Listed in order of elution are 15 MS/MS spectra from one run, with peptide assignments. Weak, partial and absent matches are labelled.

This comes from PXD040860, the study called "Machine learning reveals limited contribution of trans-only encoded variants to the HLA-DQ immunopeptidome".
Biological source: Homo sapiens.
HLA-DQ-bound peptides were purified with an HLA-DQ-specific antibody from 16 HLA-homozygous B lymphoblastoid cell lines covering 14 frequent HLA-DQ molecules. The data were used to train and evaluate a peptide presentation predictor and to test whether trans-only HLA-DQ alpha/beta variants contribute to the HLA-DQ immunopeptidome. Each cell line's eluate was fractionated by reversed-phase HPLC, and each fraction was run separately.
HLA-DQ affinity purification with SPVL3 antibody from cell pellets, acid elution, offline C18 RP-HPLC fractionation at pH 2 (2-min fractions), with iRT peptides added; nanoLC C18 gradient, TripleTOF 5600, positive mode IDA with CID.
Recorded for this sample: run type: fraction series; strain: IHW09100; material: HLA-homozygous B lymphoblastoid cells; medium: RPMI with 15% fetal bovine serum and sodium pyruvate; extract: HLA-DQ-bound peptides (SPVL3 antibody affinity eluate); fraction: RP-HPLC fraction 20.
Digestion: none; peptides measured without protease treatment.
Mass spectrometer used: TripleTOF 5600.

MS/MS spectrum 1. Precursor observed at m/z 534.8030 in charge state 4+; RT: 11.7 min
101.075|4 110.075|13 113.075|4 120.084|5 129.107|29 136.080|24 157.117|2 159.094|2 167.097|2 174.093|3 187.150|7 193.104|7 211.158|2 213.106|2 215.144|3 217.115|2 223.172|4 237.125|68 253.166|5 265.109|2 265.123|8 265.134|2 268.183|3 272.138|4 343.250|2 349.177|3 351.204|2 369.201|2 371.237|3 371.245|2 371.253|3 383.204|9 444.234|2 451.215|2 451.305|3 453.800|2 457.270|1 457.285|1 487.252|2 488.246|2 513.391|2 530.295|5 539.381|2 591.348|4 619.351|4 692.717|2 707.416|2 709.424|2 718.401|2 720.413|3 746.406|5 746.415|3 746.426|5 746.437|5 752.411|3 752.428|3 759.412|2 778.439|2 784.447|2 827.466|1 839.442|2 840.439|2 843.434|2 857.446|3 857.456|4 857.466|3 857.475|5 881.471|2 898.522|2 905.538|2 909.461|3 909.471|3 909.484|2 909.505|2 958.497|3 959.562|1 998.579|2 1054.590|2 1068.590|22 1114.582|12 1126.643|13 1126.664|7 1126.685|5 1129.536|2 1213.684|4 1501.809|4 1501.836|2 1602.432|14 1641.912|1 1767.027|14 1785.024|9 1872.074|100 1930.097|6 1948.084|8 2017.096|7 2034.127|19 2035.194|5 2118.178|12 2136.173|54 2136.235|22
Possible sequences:
1. TYTLRVFELRHSKRKDS (fairly confident)
Matched peaks: imm H = 110.075; imm F = 120.084; a2 = 237.125; b2 = 265.123; y3 = 349.177; internal-TLR = 371.245; y4-H2O = 487.252; y4-NH3 = 488.246; prec-H2O++++ = 530.295; y10-H2O++ = 619.351; y6 = 720.413; b12++ = 752.411; y7-H2O = 839.442; y7-NH3 = 840.439; y7 = 857.456; b7 = 881.471; prec++ = 1068.590; y9 = 1126.643; y12 = 1501.836; y15 = 1872.074; y16-H2O = 2017.096; y16 = 2035.194; prec = 2136.173

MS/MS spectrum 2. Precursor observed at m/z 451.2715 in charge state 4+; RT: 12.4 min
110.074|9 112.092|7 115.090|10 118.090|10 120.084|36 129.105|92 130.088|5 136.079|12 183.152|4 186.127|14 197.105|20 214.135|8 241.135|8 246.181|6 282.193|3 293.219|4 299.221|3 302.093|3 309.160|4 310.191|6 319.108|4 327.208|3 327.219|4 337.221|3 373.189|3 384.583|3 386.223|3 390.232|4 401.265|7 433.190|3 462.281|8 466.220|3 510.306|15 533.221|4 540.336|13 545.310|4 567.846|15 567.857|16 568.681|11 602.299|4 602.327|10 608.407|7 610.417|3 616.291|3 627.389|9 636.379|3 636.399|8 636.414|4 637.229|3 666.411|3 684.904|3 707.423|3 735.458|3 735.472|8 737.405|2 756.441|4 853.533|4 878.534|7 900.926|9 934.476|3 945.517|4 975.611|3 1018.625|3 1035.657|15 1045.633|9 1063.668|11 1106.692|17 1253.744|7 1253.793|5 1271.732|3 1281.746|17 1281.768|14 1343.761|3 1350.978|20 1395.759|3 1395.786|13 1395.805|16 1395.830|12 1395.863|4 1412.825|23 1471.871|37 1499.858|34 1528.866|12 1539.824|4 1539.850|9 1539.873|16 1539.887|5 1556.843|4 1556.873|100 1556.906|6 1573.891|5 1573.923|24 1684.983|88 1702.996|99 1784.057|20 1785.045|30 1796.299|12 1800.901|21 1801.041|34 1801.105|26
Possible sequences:
1. GRIGRLVTRAAFNSGKV (fairly confident)
Matched peaks: y1 = 118.090; b2-NH3 = 197.105; b2 = 214.135; y2 = 246.181; a3 = 299.221; b3-NH3 = 310.191; b3 = 327.219; b9+++ = 337.221; b11+++ = 384.583; y4 = 390.232; b5 = 540.336; b11-NH3++ = 567.846; b6-NH3 = 636.399; b7-NH3 = 735.458; b8 = 853.533; b10-NH3 = 1063.668; b12-NH3 = 1281.746; b13-NH3 = 1395.805; b13 = 1412.825; a14 = 1471.871; b14 = 1499.858; a15 = 1528.866; b15-NH3 = 1539.850; b15 = 1556.873; b16 = 1684.983

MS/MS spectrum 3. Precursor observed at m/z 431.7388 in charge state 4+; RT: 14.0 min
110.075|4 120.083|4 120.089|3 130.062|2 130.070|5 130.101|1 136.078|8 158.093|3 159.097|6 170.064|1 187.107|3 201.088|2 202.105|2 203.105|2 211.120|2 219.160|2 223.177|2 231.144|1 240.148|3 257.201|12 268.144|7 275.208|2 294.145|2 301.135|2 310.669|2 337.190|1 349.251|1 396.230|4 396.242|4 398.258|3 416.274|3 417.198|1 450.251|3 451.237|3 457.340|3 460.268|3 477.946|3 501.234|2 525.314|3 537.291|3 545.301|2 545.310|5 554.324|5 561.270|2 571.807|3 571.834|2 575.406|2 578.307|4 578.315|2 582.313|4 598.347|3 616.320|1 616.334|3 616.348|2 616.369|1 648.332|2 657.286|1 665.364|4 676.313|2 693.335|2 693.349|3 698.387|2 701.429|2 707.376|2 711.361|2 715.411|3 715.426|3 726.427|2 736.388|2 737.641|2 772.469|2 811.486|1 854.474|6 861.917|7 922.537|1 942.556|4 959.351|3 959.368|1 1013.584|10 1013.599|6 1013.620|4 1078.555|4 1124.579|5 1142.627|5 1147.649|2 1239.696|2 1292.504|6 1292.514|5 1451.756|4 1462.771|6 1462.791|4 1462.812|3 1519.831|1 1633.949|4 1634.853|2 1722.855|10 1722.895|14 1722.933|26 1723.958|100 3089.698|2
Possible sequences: unidentified

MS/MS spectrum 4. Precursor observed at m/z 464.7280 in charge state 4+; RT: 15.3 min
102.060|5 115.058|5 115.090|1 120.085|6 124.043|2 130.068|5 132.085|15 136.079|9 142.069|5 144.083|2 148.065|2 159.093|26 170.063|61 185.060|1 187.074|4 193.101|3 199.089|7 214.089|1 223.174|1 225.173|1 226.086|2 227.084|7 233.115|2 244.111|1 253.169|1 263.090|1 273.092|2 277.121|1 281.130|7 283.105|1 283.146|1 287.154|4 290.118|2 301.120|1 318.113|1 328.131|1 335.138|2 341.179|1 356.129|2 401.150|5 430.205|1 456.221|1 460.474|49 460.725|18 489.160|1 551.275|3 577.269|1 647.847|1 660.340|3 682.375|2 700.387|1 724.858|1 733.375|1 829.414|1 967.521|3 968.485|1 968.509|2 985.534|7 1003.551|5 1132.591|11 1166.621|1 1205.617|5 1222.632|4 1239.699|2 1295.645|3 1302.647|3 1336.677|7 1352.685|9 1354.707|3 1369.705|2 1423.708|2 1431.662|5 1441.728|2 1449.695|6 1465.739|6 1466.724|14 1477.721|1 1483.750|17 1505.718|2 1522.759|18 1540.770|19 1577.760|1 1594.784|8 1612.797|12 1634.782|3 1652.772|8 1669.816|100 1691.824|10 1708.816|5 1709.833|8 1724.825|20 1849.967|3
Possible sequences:
1. WGENGYFRIRRGTDE (fairly confident)
Matched peaks: imm Y = 136.079; y1 = 148.065; imm W = 159.093; internal-GE = 187.074; b2 = 244.111; y2 = 263.090; internal-GEN-H2O = 283.105; internal-GEN = 301.120; internal-NGY = 335.138; internal-RGTD = 430.205; prec-NH3++++ = 460.474; prec-NH3++++ iso1 = 460.725; y5 = 577.269; y10-H2O++ = 647.847; y6 = 733.375; y7-NH3 = 829.414; y8-NH3 = 985.534; y9-NH3 = 1132.591; y10-NH3 = 1295.645; y11-NH3 = 1352.685; y11 = 1369.705; y12-H2O = 1465.739; y12-NH3 = 1466.724; y12 = 1483.750; y13-H2O = 1594.784; y13 = 1612.797; y14-NH3 = 1652.772; y14 = 1669.816; b14-NH3 = 1691.824; b14 = 1708.816; b14 iso1 = 1709.833

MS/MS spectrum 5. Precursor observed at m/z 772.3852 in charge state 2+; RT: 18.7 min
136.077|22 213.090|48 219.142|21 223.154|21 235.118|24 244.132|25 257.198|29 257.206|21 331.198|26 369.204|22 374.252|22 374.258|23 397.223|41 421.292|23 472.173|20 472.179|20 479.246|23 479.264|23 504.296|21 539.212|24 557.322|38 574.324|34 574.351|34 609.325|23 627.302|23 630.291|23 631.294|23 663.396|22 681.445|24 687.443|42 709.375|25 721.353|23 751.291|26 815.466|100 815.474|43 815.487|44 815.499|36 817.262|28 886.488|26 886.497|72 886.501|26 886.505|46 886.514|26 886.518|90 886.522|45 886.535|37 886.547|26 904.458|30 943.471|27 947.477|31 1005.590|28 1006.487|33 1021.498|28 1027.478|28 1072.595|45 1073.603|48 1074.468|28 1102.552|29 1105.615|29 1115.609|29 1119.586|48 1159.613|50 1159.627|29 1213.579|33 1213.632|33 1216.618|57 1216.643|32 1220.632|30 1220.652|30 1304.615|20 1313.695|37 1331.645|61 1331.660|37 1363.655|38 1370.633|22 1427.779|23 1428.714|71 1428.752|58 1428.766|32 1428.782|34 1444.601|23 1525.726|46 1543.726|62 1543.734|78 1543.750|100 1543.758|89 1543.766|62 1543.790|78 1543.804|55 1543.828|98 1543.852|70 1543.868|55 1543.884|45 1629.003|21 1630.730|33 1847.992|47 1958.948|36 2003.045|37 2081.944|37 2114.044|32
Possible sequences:
1. DPDGSWAQIAEKRA (fairly confident)
Matched peaks: b2 = 213.090; y3 = 374.252; b5 = 472.173; y5 = 574.324; y7 = 815.474; y8 = 886.514; y9 = 1072.595; y9 iso1 = 1073.603; y10 = 1159.627; y11 = 1216.643; y12 = 1331.660; y13 = 1428.714; prec = 1543.750

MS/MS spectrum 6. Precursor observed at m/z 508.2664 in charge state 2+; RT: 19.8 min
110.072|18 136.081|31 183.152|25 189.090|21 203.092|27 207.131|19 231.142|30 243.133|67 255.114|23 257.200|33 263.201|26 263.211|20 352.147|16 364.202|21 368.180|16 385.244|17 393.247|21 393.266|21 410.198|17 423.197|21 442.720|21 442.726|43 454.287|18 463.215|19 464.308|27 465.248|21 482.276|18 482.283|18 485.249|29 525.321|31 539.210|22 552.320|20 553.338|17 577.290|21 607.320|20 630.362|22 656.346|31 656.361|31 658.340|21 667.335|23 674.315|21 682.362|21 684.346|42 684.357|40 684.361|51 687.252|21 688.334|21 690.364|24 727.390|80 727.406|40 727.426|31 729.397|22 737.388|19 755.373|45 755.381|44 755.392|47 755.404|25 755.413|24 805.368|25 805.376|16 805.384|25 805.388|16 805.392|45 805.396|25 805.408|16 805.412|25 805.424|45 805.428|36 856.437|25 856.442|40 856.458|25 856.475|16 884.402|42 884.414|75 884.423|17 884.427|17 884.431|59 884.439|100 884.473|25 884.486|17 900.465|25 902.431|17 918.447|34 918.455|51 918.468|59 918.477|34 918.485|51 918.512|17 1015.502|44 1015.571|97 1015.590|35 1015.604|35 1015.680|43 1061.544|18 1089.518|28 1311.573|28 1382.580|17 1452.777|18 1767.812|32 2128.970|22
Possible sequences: unassigned

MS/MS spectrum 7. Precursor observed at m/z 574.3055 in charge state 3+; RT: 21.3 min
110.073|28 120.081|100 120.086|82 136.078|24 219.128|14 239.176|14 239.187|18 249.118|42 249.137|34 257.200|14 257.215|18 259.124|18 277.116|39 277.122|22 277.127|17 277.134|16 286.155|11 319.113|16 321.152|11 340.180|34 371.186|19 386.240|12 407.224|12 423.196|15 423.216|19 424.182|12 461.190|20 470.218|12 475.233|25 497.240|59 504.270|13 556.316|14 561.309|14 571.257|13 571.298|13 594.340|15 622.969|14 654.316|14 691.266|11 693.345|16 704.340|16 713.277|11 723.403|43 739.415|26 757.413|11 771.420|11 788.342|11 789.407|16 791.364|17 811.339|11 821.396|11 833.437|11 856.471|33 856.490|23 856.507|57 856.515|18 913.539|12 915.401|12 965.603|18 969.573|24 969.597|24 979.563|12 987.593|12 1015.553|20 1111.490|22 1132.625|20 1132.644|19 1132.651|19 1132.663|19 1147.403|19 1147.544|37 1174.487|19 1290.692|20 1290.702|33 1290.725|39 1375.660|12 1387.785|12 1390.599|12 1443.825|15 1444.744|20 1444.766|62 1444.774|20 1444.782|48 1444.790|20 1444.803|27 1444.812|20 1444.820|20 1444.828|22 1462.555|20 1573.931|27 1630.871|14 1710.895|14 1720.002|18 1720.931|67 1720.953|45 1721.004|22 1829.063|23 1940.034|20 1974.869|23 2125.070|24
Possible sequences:
1. FEGPGTYIPRKEVEV (fairly confident)
Matched peaks: imm F = 120.081; imm Y = 136.078; a2 = 249.118; b2 = 277.116; b5-H2O = 470.218; y4 = 475.233; b6-H2O = 571.257; y7 = 856.490; y8 = 969.573; y9 = 1132.644; y11 = 1290.702; b12 = 1375.660; y12 = 1387.785; y13 = 1444.782

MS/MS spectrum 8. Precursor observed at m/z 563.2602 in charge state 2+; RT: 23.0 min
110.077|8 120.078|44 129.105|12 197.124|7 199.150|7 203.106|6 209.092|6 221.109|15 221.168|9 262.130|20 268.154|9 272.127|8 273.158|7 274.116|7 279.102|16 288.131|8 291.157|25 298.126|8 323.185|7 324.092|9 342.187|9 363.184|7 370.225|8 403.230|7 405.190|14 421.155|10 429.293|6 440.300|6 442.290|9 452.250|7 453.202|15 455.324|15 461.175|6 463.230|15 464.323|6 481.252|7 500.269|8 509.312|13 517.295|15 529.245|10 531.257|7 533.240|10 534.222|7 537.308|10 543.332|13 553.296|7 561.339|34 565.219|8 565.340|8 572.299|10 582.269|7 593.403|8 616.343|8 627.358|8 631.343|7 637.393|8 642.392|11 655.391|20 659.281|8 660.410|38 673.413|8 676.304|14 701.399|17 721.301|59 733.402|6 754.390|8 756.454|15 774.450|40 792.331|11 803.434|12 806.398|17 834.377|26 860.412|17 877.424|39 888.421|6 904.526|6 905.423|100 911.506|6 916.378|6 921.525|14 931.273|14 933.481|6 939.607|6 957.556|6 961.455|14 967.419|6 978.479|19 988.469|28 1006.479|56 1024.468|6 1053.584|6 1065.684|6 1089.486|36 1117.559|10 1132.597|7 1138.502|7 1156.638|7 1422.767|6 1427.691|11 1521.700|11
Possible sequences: not identified

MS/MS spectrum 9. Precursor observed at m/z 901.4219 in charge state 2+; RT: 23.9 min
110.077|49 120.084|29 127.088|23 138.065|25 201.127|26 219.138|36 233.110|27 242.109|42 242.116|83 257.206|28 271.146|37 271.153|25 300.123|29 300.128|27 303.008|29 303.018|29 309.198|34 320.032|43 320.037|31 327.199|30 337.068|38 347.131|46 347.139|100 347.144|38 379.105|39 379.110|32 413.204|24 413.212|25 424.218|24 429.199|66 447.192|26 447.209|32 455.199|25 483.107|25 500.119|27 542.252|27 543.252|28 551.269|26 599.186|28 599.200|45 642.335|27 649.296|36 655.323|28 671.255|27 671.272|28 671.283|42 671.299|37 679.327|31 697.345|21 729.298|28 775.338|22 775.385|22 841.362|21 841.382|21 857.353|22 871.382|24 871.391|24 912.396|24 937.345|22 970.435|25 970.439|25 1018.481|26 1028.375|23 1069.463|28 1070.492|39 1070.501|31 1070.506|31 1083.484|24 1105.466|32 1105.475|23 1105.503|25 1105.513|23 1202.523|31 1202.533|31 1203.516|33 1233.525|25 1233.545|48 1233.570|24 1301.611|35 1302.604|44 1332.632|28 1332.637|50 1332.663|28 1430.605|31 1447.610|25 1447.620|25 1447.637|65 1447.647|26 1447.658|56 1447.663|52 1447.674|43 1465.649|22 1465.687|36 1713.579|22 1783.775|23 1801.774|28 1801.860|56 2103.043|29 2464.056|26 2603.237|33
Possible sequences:
1. GPSIDVQSFTVHGDSQQ (fairly confident)
Matched peaks: a2 = 127.088; b3 = 242.116; b6-H2O = 551.269; y6 = 671.272; b7-H2O = 679.327; b7 = 697.345; y8 = 871.391; y9 = 1018.481; y10 = 1105.503; y11 = 1233.545; y12 = 1332.632; y13-NH3 = 1430.605; y13 = 1447.647; prec = 1801.860

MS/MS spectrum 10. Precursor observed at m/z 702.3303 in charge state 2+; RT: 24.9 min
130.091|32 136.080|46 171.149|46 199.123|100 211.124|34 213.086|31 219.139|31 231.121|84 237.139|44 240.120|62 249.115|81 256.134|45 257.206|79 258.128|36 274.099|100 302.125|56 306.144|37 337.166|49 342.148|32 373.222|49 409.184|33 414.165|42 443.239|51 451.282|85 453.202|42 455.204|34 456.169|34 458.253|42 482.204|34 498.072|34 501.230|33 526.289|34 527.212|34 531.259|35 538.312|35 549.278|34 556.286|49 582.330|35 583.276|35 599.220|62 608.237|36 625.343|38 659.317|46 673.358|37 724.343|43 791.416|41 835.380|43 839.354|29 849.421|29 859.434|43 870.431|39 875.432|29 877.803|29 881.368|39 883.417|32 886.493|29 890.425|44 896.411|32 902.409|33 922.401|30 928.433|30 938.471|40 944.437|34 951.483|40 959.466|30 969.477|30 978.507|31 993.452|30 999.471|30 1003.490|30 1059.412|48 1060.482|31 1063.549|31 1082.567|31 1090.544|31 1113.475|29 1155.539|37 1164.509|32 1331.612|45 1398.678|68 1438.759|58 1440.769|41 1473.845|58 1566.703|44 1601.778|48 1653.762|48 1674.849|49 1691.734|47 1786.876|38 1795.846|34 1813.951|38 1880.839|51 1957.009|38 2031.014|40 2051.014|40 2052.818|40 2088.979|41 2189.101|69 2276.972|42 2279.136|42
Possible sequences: unknown

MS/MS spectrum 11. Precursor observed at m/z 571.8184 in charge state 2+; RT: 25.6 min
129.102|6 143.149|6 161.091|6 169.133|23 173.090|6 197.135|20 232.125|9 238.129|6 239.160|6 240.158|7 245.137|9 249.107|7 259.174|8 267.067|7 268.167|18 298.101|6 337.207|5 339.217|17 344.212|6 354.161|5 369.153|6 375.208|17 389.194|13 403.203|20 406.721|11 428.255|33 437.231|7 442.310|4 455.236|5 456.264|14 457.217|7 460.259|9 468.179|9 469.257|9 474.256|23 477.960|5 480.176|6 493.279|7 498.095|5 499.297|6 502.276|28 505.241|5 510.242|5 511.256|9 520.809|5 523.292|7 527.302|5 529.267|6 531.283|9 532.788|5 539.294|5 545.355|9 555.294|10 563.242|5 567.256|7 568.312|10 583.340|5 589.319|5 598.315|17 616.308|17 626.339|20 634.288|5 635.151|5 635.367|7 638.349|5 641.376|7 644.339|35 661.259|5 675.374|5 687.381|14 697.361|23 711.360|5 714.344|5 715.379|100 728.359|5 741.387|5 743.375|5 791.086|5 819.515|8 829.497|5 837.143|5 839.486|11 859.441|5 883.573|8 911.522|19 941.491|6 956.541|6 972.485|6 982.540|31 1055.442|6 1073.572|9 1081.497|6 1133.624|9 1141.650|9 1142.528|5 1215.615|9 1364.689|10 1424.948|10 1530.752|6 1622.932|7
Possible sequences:
1. PSAFVAAAPVAAA (fairly confident)
Matched peaks: y2 = 161.091; y3 = 232.125; b3-H2O = 238.129; internal-APV = 268.167; a4 = 375.208; b4 = 403.203; y5 = 428.255; y6 = 499.297; b5 = 502.276; b6-H2O = 555.294; b7-H2O = 626.339; y8 = 641.376; b7 = 644.339; a8 = 687.381; b8-H2O = 697.361; b8 = 715.379; b10 = 911.522; b11 = 982.540

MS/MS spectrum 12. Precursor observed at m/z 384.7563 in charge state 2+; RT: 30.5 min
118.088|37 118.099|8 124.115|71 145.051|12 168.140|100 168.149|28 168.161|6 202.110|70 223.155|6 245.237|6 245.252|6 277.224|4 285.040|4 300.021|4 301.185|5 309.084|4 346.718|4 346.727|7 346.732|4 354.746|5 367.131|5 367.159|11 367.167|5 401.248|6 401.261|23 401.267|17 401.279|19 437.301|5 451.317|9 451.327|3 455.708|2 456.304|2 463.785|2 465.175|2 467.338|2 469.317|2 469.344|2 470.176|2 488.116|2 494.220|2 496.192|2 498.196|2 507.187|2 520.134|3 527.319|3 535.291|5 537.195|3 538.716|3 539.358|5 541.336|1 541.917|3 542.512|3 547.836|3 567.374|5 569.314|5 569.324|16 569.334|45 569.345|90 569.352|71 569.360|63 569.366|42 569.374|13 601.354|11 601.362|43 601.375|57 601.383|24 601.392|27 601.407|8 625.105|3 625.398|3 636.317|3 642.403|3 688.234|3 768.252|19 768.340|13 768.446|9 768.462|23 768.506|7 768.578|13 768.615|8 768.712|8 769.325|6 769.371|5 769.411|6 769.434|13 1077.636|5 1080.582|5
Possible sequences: no confident match

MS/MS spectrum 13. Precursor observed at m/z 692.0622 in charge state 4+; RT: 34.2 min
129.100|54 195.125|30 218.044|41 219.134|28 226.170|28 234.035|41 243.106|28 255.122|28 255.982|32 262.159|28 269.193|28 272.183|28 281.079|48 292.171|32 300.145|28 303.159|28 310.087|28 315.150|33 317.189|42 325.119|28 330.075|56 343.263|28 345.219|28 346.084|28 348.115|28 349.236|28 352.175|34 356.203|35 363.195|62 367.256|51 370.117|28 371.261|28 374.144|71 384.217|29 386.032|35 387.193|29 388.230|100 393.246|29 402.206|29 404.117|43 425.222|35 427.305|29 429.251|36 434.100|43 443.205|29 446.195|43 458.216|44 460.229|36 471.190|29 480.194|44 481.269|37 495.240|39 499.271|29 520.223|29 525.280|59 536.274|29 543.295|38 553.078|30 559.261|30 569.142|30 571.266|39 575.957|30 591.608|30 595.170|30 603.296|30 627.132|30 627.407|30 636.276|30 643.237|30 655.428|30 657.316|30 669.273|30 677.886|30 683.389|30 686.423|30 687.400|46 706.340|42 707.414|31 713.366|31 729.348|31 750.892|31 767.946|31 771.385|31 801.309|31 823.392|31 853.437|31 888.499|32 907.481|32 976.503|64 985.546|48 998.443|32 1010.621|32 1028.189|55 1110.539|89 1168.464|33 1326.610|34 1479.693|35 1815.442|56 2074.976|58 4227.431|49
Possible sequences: no reliable match

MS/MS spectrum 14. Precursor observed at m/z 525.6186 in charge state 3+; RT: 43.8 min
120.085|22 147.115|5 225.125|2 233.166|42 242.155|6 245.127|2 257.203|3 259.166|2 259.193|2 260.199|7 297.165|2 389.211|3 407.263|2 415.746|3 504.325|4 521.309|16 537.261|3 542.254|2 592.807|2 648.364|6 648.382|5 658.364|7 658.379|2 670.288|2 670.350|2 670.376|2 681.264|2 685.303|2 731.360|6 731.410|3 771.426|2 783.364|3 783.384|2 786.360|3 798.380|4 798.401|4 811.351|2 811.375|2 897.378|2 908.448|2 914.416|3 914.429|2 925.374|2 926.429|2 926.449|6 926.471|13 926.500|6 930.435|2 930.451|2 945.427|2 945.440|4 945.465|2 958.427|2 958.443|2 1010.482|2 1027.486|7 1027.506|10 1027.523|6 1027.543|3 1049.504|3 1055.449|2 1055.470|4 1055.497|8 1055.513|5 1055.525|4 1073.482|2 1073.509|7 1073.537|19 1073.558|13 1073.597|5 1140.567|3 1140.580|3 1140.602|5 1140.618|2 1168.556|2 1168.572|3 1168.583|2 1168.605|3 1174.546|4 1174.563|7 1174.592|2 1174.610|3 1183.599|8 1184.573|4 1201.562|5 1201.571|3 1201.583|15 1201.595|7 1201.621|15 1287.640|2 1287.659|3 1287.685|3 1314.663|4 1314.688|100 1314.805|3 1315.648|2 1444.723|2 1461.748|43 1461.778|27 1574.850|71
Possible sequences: unidentified

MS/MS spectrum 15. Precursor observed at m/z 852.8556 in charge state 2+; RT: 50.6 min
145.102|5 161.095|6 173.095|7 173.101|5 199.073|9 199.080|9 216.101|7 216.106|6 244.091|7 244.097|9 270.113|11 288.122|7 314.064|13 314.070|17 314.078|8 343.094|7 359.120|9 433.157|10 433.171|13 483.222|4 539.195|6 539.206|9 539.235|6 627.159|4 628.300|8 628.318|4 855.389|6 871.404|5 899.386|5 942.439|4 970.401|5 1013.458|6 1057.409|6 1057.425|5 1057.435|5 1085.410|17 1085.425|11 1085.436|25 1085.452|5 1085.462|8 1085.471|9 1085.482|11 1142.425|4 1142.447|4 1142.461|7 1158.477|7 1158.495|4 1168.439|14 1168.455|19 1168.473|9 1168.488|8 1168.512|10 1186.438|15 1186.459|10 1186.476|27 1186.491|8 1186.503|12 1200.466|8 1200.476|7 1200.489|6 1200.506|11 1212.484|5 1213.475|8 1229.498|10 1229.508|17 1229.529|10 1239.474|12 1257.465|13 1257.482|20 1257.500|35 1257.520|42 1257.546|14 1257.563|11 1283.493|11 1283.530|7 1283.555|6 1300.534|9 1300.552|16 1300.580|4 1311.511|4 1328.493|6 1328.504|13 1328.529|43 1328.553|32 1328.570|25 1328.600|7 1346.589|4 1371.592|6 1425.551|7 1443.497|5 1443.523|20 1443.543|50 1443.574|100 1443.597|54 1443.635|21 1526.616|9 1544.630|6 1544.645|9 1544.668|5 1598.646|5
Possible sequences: unknown